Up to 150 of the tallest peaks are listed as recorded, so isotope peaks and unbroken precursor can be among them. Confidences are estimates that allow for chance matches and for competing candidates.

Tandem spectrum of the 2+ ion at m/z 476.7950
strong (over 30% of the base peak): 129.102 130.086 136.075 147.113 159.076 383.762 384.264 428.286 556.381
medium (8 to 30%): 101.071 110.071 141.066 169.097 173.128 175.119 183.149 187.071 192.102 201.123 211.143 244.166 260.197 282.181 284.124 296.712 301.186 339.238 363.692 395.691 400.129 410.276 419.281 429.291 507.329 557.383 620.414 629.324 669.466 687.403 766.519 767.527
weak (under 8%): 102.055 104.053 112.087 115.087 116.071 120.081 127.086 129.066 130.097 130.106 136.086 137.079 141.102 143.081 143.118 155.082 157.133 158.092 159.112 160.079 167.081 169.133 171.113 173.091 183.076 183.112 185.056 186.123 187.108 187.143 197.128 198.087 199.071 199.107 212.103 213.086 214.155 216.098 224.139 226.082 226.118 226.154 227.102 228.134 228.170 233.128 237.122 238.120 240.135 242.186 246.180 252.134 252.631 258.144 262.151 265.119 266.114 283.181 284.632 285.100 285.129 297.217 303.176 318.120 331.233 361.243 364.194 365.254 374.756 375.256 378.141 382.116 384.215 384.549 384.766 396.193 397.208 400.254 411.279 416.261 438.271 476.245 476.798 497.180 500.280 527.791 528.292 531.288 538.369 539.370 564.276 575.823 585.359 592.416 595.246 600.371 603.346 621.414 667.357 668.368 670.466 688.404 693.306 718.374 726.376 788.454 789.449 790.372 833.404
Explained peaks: 383.762 is y7 2+, 129.102 is y1-H2O, 159.076 is a2, 428.286 is y4, 147.113 is y1, 384.264 is y7 2+ isotope, 556.381 is y5, 130.086 is y1-NH3, 766.519 is y7, 669.466 is y6, 187.071 is b2, 620.414 is int. PLKPAI, 767.527 is y7 isotope, 339.238 is int. PLK, 410.276 is y4-H2O, 282.181 is int. APL, 429.291 is y4 isotope, 557.383 is y5 isotope, 260.197 is y2, 284.124 is b3, 507.329 is int. PLKPA, 419.281 is y8 2+, 384.766 is y7 2+ 2nd isotope, 621.414 is int. PLKPAI isotope, 242.186 is y2-H2O, 160.079 is a2 isotope, 670.466 is y6 isotope, 130.106 is y1-H2O isotope, 397.208 is b4, 331.233 is y3, 411.279 is y4-H2O isotope, 285.129 is b3 isotope, 266.114 is b3-H2O, 476.798 is precursor 2+
Top hit: DAPLKPAIK
Est. probability: 99%
Alternatives: n/a
Modifications: none
Molecular formula: C44H77N11O12
Theoretical neutral mass: 951.5753 Da
Precursor mass error: +0.1 ppm
Explained intensity: 53%
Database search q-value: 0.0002
Termini: one end was not made by the enzyme
Order not shown by the fragments: none

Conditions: This sample is of Drosophila melanogaster origin. Enzymatic digestion was performed using trypsin. Spectra were acquired by HCD fragmentation; the instrument was Q Exactive.